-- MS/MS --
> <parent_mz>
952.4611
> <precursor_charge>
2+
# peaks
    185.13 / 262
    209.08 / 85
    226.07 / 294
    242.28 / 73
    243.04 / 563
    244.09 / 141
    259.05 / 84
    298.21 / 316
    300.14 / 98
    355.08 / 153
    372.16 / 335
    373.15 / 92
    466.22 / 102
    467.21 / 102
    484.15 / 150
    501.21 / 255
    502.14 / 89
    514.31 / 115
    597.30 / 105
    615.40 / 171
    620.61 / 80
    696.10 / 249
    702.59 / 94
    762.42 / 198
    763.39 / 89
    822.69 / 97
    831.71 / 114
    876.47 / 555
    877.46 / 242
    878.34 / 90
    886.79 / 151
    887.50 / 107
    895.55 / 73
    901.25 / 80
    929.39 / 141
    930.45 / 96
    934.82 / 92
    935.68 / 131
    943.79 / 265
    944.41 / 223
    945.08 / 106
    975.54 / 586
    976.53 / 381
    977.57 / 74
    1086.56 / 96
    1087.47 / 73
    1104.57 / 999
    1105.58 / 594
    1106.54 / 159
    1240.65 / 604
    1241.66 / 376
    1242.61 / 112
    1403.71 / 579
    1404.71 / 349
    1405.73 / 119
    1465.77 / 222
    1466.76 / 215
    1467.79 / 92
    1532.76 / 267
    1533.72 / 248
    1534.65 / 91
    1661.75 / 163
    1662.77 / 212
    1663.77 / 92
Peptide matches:
#1 NQEEYK[+8.0142]EVNFTSELR[+10.0083] (confidence 99%)
Modifications: a heavy SILAC label on K6 and a heavy SILAC label on R15
Chemical formula: C69[13C]12H124N16[15N]6O30
Backbone bonds with an ion: 13 of 14
Protein match: Targeting protein for Xklp2 (TPX2, Q9ULW0)
Residues the ladder does not order: S12-E13
Labelled peaks:
- 185.13: y(1)
- 226.07: b(2)-NH3
- 243.04: b(2)
- 298.21: y(2)
- 355.08: b(3)-NH3
- 372.16: b(3)
- 373.15: b(3) 13C
- 484.15: b(4)-NH3
- 501.21: b(4)
- 502.14: b(4) 13C
- 514.31: y(4)
- 597.30: y(5)-H2O
- 615.40: y(5)
- 702.59: y(11)^2
- 762.42: y(6)
- 763.39: y(6) 13C
- 831.71: y(13)^2
- 876.47: y(7)
- 877.46: y(7) 13C
- 895.55: y(14)^2
- 929.39: b(7)
- 930.45: b(7) 13C
- 943.79: parent-H2O^2
- 975.54: y(8)
- 976.53: y(8) 13C
- 1086.56: y(9)-H2O
- 1104.57: y(9)
- 1105.58: y(9) 13C
- 1240.65: y(10)
- 1241.66: y(10) 13C
- 1403.71: y(11)
- 1404.71: y(11) 13C
- 1532.76: y(12)
- 1533.72: y(12) 13C
- 1661.75: y(13)

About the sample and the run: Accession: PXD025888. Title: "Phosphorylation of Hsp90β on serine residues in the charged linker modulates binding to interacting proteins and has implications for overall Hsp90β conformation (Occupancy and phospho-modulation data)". Taxon: Homo sapiens. MS/MS acquired on Orbitrap Fusion. MS2 resolution: low (0.5 m/z tolerance).